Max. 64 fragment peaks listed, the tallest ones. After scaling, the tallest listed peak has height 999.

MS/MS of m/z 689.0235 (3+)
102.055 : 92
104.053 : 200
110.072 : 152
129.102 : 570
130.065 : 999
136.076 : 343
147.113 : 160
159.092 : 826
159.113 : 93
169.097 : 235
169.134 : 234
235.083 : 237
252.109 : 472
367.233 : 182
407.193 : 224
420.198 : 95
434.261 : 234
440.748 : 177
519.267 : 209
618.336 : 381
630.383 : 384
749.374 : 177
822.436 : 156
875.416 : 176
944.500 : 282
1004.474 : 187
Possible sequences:
1. NHPAVVMWSVANEPVSSLK [confident]
Mods: none | Cleavages seen: 9 of 18 | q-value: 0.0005 | Protein: Beta-glucuronidase (Gusb, P06760) | Residues: 435-453 | Organism: Rattus norvegicus
Fragment ions:
159.092	Imm-W
129.102	y1-H2O
252.109	b2
630.383	y6
618.336	b6
944.500	y9
235.083	b2-NH3
169.097	int PA
434.261	y4
519.267	b5
104.053	Imm-M
1004.474	b9-H2O
367.233	int PAVV
749.374	b7
147.113	y1
110.072	Imm-H
420.198	b4
102.055	Imm-E

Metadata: The sample originates from Rattus norvegicus. Sample details: method: nanoLC-MS/MS, data-dependent acquisition, label-free. The digesting enzyme was trypsin.